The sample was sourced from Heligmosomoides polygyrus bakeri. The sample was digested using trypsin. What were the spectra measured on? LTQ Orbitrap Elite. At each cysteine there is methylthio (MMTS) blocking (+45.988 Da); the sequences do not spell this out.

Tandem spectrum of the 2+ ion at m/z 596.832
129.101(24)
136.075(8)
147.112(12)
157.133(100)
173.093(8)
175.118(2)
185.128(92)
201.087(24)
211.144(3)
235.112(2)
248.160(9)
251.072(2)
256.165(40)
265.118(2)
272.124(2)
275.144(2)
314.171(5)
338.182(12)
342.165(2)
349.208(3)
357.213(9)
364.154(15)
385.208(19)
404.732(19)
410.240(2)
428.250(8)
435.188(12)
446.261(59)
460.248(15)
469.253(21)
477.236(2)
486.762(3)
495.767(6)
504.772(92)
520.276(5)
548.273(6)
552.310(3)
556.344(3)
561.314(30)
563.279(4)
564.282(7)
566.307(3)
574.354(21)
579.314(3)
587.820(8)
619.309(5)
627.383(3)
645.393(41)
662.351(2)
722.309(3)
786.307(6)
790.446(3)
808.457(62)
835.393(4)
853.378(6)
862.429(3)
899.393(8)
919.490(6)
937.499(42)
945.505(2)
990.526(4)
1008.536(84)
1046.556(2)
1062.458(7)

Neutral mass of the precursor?
Applying (m/z − 1.00728) × 2 yields 1191.649 Da.

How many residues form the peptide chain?
Its length is 11 residues.

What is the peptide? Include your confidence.
ALAEYAKPTTK 99%

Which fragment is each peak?
147.112: y1 +K; 248.160: y2 +T; 349.208: y3 +T; 446.261: y4 +P; 574.354: y5 +K; 645.393: y6 +A; 808.457: y7 +Y; 404.732: y7^2; 937.499: y8 +E; 469.253: y8^2; 1008.536: y9 +A; 504.772: y9^2; 561.314: y10^2 +L; 185.128: b2 +AL; 256.165: b3 +A; 385.208: b4 +E; 548.273: b5 +Y; 619.309: b6 +A; 945.505: b9 +KPT; 1046.556: b10 +T; 129.101: y1-H2O; 428.250: y4-H2O; 556.344: y5-H2O; 627.383: y6-H2O; 790.446: y7-H2O; 919.490: y8-H2O; 460.248: y8-H2O^2; 990.526: y9-H2O; 495.767: y9-H2O^2; 552.310: y10-H2O^2; 157.133: a2; 357.213: a4; 520.276: a5; 173.093: int(AE-CO); 201.087: int(AE); 314.171: int(LAE); 435.188: int(AEYA); 477.236: int(LAEY); 136.075: Y immonium

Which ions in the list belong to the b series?
b2, b3, b4, b5, b6, b9 and b10.

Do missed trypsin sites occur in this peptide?
The peptide contains none.

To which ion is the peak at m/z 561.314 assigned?
For m/z 561.314, the assignment is y10^2: the last 10 residues (LAEYAKPTTK), charge 2+.